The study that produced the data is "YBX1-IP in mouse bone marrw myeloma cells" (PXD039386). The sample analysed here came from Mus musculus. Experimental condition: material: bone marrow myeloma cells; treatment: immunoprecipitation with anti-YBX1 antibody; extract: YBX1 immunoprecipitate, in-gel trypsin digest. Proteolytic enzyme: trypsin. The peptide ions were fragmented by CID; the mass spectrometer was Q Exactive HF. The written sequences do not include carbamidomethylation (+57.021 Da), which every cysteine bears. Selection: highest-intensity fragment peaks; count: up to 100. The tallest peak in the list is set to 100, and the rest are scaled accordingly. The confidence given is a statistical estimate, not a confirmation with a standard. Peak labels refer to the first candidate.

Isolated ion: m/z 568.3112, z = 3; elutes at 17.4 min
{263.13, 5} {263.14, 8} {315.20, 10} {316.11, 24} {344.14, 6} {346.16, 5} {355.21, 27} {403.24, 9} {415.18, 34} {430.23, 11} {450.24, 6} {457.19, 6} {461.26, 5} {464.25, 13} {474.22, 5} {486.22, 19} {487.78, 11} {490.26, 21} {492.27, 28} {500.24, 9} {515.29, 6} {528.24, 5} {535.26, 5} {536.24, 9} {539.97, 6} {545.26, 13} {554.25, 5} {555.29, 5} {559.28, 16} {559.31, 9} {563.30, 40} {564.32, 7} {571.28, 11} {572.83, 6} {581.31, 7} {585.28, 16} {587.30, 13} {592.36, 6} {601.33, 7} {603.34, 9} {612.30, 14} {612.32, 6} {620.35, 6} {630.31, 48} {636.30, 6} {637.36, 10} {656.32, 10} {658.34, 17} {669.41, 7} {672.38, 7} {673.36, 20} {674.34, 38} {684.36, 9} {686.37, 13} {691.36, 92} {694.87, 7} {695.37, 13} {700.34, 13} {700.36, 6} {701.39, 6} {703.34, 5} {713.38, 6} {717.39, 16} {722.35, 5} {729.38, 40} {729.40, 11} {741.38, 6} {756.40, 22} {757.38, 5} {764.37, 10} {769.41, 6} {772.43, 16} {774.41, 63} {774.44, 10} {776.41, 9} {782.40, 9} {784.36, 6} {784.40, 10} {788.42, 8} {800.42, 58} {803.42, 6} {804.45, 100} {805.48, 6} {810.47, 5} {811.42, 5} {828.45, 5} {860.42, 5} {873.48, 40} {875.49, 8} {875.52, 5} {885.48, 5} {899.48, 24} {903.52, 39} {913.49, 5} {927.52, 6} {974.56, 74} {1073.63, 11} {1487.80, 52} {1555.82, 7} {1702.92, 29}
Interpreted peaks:
  355.21 y3 +HAK
  492.27 y4 +H
  563.30 y5 +A
  691.36 y6 +Q
  804.45 y7 +L
  903.52 y8 +V
  974.56 y9 +A
  487.78 y9^2+
  1073.63 y10 +V
  572.83 y11^2+ +A
  637.36 y12^2+ +E
  694.87 y13^2+ +D
  1487.80 y14 +V
  315.20 b3 +SKV
  430.23 b4 +D
  559.28 b5 +E
  630.31 b6 +A
  729.38 b7 +V
  800.42 b8 +A
  899.48 b9 +V
  450.24 b9^2+
  674.34 y6-NH3
  564.32 y11-NH3^2+
  612.30 b6-H2O
  782.40 b8-H2O
  701.39 a7
  1702.92 precursor
  316.11 int(DEA)
  415.18 int(VDEA)
Candidates:
1. SKVDEAVAVLQAHHAK: firm, 99%
Elemental formula: C74H123N23O23 | Precursor mass error: -2.6 ppm | Cleavages seen: 12 of 15 | Protein match: Polyadenylate-binding protein (Pabpc4, Q6PHQ9) | Location: 630-645 | Taxon: Mus musculus | Observed mass: 1701.912 Da | Order not shown by the fragments: S1-K2, H14-K16